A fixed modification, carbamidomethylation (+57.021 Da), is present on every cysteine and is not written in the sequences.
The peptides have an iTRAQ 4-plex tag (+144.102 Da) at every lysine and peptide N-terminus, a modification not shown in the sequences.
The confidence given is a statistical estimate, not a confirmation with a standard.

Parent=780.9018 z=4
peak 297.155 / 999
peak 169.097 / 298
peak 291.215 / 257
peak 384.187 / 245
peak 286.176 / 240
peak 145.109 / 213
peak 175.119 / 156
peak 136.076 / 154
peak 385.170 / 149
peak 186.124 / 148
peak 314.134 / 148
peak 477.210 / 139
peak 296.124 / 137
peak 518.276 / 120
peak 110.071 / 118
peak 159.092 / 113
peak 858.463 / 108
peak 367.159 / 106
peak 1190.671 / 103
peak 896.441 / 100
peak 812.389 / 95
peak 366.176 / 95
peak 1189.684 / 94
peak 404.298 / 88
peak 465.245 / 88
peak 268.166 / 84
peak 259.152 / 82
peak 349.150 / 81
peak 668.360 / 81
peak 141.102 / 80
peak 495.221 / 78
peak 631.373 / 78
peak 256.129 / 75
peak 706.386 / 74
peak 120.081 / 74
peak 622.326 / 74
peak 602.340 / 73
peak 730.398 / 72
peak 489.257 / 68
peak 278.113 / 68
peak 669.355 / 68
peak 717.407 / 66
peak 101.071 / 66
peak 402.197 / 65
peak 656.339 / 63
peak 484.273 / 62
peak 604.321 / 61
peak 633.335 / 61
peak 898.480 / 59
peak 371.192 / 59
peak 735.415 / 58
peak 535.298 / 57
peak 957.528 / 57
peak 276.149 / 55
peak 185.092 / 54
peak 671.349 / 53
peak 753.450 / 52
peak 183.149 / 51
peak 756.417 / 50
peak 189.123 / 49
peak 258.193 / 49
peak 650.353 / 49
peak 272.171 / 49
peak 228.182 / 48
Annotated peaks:
101.071 immonium Q
136.076 immonium Y
145.109 cleaved tag
159.092 immonium W
175.119 y1
489.257 b3
602.340 b4
706.386 y6
730.398 b5
858.463 b7
896.441 y15++
957.528 b8
1189.684 y9
First choice: GTWLQAGVVSWGEGCAQPNKPGIYTR
How sure: 90%
Modified residues: only the fixed ones; Precursor error: -2.4 ppm; Share of listed intensity explained: 19%; Bonds covered: 9 of 25; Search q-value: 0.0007; Protein's organism: Mus musculus; Order taken from the database: G1-W3, A6-G7, V9-W11, G12-Q17, P18-K20, P21-T25

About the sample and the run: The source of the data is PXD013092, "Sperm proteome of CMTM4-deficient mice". organism=Mus musculus. The sample: material: sperm; itraq mix: Cmtm4 knockout and wild type. Protein digestion was performed with trypsin. Instrument = Q Exactive.